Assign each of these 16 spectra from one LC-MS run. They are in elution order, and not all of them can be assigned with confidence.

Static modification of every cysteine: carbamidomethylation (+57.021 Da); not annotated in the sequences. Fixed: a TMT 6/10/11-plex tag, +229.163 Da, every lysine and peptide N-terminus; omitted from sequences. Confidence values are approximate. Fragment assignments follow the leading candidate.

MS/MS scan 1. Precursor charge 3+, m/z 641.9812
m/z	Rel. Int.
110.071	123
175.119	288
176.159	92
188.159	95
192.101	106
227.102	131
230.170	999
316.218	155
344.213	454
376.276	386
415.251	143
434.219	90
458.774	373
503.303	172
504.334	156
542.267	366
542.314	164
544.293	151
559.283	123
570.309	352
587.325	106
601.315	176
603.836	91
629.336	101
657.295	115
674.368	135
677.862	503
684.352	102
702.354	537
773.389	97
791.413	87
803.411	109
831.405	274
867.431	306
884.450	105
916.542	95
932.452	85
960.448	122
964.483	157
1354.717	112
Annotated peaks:
230.170	intact tag
542.267	y4
867.431	y7
175.119	y1
831.405	b6
601.315	b4
964.483	y8
544.293	b3
415.251	b2
110.071	H immonium
960.448	b7
657.295	y5
803.411	a6
684.352	b5-H2O
434.219	y7++
932.452	a7
Shortlist:
1. GQEGTEEPPLDHTER - near certain, 99%
Molecular formula: C77[13C]4H127N22[15N]O31
Precursor mass error: +2.3 ppm
Measured neutral mass: 1922.922 Da
Likely also present: NPEPPEDKPASER, charge 3, m/z 642.01; its peaks: y5 559.283, b3 570.309, y6 916.542, y10 1354.717

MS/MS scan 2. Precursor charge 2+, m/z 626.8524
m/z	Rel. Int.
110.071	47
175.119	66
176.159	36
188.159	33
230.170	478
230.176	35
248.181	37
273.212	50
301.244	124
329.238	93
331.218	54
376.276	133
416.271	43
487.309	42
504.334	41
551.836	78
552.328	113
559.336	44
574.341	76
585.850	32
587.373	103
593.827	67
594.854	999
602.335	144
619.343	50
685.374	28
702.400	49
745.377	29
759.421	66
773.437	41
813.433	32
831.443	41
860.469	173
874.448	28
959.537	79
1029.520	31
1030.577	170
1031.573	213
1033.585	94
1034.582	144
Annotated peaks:
594.854	p-CH4SO++
230.170	intact tag
860.469	y6-CH4SO
602.335	b4
376.276	y1
301.244	a1
587.373	y3-CH4SO
329.238	b1
574.341	a4
416.271	b2
487.309	y2-NH3
504.334	y2
773.437	y5-CH4SO
813.433	b6-CH4SO
685.374	b5-CH4SO
Shortlist:
1. VSGEM[Oxidation]QK - very likely, 90%
Molecular formula: C47[13C]8H95N11[15N]2O17S
Precursor mass error: +0.3 ppm
Measured neutral mass: 1251.690 Da

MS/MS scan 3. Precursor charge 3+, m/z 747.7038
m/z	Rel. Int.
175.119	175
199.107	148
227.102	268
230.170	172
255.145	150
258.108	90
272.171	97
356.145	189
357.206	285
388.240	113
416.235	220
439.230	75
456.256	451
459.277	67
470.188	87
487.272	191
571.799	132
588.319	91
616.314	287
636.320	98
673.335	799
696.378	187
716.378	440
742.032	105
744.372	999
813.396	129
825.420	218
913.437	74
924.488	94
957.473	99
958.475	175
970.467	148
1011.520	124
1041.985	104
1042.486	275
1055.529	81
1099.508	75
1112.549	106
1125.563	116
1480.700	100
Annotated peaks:
744.372	b6
673.335	b5
456.256	y4
716.378	a6
616.314	b4
357.206	y6++
227.102	int(PE)
416.235	b2
825.420	y7-NH3
487.272	b3
356.145	int(PEE)
696.378	y6-NH3
175.119	y1
230.170	intact tag
255.145	y2-NH3
970.467	b8
199.107	int(PE-CO)
571.799	y10++
813.396	y15++
1011.520	y9-NH3
1125.563	y10-NH3
388.240	a2
742.032	p-NH3+++
1480.700	y13-NH3
636.320	y11++
272.171	y2
924.488	y8-NH3
588.319	a4
258.108	int(AEG)
470.188	int(PEEN)
439.230	y4-NH3
1099.508	b9
913.437	y17++
459.277	a3
Shortlist:
1. GEAEGAPEENSVETRPSPR - near certain, 99%
Molecular formula: C89[13C]4H150N27[15N]O36
Precursor mass error: +1.1 ppm
Measured neutral mass: 2240.090 Da

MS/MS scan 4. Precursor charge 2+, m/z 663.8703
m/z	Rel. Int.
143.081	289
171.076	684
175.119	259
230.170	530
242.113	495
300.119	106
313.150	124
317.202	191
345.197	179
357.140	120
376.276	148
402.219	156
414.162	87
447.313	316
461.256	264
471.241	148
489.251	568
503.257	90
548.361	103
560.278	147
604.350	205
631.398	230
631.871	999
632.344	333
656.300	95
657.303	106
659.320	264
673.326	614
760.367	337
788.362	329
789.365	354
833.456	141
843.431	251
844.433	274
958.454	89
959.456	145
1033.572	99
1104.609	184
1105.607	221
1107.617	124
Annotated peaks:
631.871	p-CH4SO++
230.170	intact tag
632.344	b4
447.313	y2
631.398	y4-CH4SO
604.350	a4
317.202	b1
376.276	y1
833.456	y6-CH4SO
548.361	y3
Shortlist:
1. SLSDM[Oxidation]TAK - very likely, 90%
Molecular formula: C50[13C]8H101N11[15N]2O19S
Precursor mass error: -0.5 ppm
Measured neutral mass: 1325.726 Da

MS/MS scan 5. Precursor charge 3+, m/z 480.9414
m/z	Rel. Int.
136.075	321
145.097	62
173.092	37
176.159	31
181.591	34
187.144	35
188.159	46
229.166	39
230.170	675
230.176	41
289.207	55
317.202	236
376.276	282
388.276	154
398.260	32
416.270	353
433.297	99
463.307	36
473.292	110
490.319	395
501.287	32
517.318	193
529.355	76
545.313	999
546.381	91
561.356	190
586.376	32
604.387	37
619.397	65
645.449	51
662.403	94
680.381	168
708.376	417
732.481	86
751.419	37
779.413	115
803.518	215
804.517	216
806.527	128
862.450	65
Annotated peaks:
545.313	b3
230.170	intact tag
708.376	b4
490.319	y2
416.270	b2
136.075	Y immonium
376.276	y1
317.202	b1
517.318	a3
561.356	y3
680.381	a4
388.276	a2
779.413	b5
473.292	y2-NH3
662.403	y4
862.450	b6-H2O
145.097	int(AT-CO)
289.207	a1
173.092	int(AT)
751.419	a5
398.260	b2-H2O
Shortlist:
1. SVEYATANK - near certain, 99%
Molecular formula: C58[13C]8H107N13[15N]2O20
Precursor mass error: -0.2 ppm
Measured neutral mass: 1439.802 Da

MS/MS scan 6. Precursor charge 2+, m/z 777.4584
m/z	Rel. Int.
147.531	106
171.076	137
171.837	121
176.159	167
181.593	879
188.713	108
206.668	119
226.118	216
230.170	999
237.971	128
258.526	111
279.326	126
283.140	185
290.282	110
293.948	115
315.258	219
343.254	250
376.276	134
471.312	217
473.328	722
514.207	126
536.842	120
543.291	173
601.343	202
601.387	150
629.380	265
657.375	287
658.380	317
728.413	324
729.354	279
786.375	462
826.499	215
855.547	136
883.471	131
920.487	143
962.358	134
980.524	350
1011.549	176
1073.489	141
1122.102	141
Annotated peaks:
230.170	intact tag
473.328	y2
728.413	b5
657.375	b4
629.380	a4
343.254	b1
315.258	a1
471.312	b2
226.118	int(GAP)
826.499	y6
283.140	int(PQG)
601.387	y4
376.276	y1
Shortlist:
1. LQGEAPQGAPK - near certain, 99%
Molecular formula: C63[13C]8H118N16[15N]2O20
Precursor mass error: +2.8 ppm
Measured neutral mass: 1552.902 Da

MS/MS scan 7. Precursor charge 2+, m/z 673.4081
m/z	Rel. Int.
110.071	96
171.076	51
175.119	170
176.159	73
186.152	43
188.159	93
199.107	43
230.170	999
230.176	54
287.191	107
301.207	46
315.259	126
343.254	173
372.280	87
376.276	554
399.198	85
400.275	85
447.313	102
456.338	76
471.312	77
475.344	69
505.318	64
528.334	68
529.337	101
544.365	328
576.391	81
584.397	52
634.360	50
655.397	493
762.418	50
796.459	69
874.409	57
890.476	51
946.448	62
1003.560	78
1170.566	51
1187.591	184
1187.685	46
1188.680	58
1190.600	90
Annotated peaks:
230.170	intact tag
376.276	y1
343.254	b1
315.259	a1
1003.560	y6
456.338	b2
505.318	y2
584.397	b3
890.476	y5
634.360	y3
762.418	y4
Shortlist:
1. IIQQEEK - toss-up, 50%
2. LLQQEEK - toss-up, 50%
Measured neutral mass: 1344.802 Da

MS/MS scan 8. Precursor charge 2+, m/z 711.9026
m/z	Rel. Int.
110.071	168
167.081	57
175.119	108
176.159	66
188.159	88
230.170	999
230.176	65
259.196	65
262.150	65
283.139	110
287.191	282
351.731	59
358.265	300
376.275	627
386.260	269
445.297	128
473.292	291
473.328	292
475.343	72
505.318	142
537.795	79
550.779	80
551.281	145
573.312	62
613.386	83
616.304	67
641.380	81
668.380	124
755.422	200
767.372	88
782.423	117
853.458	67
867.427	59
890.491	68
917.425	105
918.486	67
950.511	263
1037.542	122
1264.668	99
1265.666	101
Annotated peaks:
230.170	intact tag
376.275	y1
358.265	a2
473.292	b3
287.191	b1
386.260	b2
950.511	y6
755.422	b6
505.318	y2
445.297	a3
668.380	y3
1037.542	y7
782.423	y4
283.139	int(PAN)
613.386	a5
641.380	b5
890.491	a7
853.458	y5
918.486	b7
259.196	a1
Shortlist:
1. GVSPANYEK - near certain, 99%
Molecular formula: C58[13C]8H105N13[15N]2O19
Precursor mass error: -1.0 ppm
Measured neutral mass: 1421.791 Da

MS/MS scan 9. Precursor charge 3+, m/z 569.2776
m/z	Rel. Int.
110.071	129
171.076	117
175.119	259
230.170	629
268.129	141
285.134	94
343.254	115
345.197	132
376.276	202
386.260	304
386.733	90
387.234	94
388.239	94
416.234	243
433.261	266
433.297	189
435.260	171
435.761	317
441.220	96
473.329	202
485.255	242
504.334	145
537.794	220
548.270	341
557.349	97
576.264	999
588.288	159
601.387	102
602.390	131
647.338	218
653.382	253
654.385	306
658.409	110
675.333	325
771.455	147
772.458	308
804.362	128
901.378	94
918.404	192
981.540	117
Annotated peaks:
576.264	b3
230.170	intact tag
548.270	a3
675.333	b4
175.119	y1
416.234	b2
647.338	a4
918.404	y7
588.288	y4
345.197	b1
110.071	H immonium
804.362	y6
441.220	y3
388.239	a2
901.378	y7-NH3
Shortlist:
1. DACVINSEFHER - near certain, 99%
Molecular formula: C69[13C]4H113N20[15N]O24S
Precursor mass error: +1.0 ppm
Measured neutral mass: 1704.811 Da

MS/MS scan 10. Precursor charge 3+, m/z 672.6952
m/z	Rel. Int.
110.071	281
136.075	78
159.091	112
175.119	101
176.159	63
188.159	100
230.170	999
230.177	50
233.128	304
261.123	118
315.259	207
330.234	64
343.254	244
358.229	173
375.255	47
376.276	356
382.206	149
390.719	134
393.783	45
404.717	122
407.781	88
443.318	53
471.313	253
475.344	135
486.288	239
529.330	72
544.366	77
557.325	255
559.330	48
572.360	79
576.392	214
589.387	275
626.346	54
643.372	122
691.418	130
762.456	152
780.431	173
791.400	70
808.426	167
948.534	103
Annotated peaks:
230.170	intact tag
376.276	y1
233.128	int(PY-CO)
110.071	H immonium
557.325	b3
486.288	b2
576.392	y3
358.229	b1
780.431	a5
808.426	b5
762.456	y5
475.344	y2
691.418	y4
404.717	b5++
261.123	int(PY)
159.091	W immonium
948.534	y6
136.075	Y immonium
529.330	a3
791.400	b5-NH3
330.234	a1
Shortlist:
1. QQANHPYWADTVK - near certain, 99%
Molecular formula: C86[13C]8H140N22[15N]2O25
Precursor mass error: +0.4 ppm
Measured neutral mass: 2015.064 Da

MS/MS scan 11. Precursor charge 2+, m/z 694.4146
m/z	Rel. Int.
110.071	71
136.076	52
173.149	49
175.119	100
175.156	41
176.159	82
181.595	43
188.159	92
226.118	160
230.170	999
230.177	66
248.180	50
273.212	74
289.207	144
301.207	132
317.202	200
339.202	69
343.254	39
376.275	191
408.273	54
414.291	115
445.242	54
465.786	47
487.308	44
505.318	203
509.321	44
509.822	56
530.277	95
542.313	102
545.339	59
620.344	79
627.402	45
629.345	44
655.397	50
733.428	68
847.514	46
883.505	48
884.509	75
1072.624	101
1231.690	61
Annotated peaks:
230.170	intact tag
505.318	y2
317.202	b1
376.275	y1
289.207	a1
542.313	b3
620.344	y3
339.202	int(PQL)
733.428	y4
655.397	b4
883.505	b6
627.402	a4
487.308	y2-H2O
Shortlist:
1. SPQLLDEK - near certain, 99%
Molecular formula: C56[13C]8H108N12[15N]2O19
Precursor mass error: +1.6 ppm
Measured neutral mass: 1386.815 Da

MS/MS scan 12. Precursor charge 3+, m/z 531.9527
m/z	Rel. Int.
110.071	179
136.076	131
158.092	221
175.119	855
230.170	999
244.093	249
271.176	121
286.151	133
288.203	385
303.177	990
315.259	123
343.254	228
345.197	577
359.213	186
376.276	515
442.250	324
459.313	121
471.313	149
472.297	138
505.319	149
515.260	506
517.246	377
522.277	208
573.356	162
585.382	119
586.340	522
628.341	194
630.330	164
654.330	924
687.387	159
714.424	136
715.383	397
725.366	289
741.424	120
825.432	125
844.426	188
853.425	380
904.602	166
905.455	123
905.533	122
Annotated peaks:
230.170	intact tag
303.177	y2
654.330	b4
175.119	y1
345.197	b1
515.260	y4
853.425	b6
442.250	b2
725.366	b5
244.093	int(DQ)
158.092	y1-NH3
628.341	y5
286.151	y2-NH3
825.432	a6
741.424	y6
Shortlist:
1. DPPDAQLLPDQR - near certain, 99%
Molecular formula: C66[13C]4H113N18[15N]O23
Precursor mass error: +0.1 ppm
Measured neutral mass: 1592.836 Da

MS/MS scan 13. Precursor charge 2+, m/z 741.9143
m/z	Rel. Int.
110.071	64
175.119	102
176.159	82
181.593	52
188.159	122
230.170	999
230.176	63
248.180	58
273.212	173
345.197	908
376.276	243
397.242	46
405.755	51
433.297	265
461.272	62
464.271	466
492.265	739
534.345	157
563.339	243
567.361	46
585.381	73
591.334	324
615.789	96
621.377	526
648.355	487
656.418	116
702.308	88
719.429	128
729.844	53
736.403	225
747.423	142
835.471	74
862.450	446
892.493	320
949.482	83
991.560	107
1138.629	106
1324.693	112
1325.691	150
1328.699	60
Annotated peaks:
230.170	intact tag
345.197	b1
492.265	b2
621.377	y4
648.355	b4
464.271	a2
862.450	b6
591.334	b3
892.493	y7
433.297	y2
563.339	a3
376.276	y1
736.403	y5
534.345	y3
747.423	b5
719.429	a5
991.560	y8
1138.629	y9
949.482	b7
835.471	y6
Shortlist:
1. DFVGVDSTGK - near certain, 99%
Molecular formula: C60[13C]8H109N13[15N]2O21
Precursor mass error: +0.6 ppm
Measured neutral mass: 1481.814 Da

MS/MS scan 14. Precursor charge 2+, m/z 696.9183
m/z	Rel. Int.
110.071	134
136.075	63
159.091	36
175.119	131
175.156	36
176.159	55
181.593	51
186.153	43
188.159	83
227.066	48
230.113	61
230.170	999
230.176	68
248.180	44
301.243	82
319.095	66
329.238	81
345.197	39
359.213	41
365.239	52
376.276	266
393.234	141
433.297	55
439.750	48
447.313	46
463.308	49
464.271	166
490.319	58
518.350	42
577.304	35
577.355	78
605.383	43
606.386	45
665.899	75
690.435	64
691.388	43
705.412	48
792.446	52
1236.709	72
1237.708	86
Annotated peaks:
230.170	intact tag
376.276	y1
301.243	a1
329.238	b1
447.313	y2
605.383	y4
518.350	y3
Shortlist:
1. VSCIVSAAK - near certain, 99%
Molecular formula: C55[13C]8H111N13[15N]2O17S
Precursor mass error: +0.6 ppm
Measured neutral mass: 1391.822 Da

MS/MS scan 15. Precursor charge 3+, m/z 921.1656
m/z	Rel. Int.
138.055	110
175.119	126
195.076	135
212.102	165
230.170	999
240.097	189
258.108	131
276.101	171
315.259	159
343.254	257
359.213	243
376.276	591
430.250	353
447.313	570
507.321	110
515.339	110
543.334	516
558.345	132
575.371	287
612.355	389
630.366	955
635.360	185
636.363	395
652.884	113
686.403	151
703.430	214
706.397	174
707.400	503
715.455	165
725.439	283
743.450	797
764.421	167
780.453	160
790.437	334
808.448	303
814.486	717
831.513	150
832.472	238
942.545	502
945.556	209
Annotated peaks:
230.170	intact tag
630.366	b4
743.450	b5
814.486	b6
376.276	y1
447.313	y2
543.334	b3
942.545	b7
612.355	b4-H2O
430.250	b2
575.371	y3
725.439	b5-H2O
359.213	b1
832.472	y5
703.430	y4
945.556	y6
240.097	int(QE-H2O)
276.101	int(QM[Oxidation])
764.421	y11-NH3++
715.455	a5
686.403	y4-NH3
558.345	y3-NH3
258.108	int(QE)
515.339	a3
Shortlist:
1. EALSLAQM[Oxidation]QEQTLQLEQQAK - near certain, 99%
Molecular formula: C112[13C]8H203N29[15N]2O40S
Precursor mass error: +0.6 ppm
Measured neutral mass: 2760.475 Da

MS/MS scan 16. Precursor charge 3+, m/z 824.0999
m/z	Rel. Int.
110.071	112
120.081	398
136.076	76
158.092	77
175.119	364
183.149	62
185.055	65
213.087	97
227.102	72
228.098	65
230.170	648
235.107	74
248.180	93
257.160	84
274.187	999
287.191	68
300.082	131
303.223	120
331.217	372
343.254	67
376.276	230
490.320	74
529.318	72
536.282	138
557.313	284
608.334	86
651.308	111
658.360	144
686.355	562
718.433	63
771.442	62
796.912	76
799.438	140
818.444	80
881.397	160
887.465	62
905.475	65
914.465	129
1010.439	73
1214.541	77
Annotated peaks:
230.170	intact tag
120.081	F immonium
175.119	y1
818.444	b6
158.092	y1-NH3
287.191	y5++
343.254	b1
905.475	b7
887.465	b7-H2O
Shortlist:
1. ISVSSDSVSTLNSEDFVLVSR - very likely, 90%
Molecular formula: C103[13C]4H177N26[15N]O39
Precursor mass error: -0.9 ppm
Measured neutral mass: 2469.278 Da

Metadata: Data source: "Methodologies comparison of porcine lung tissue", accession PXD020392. The sample is from Sus scrofa domesticus. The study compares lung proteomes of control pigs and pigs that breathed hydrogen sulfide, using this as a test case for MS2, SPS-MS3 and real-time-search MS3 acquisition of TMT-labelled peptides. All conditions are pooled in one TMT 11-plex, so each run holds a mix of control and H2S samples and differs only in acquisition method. Proteolysis was carried out with trypsin. Precursors were fragmented using HCD; instrument: Orbitrap Fusion Lumos.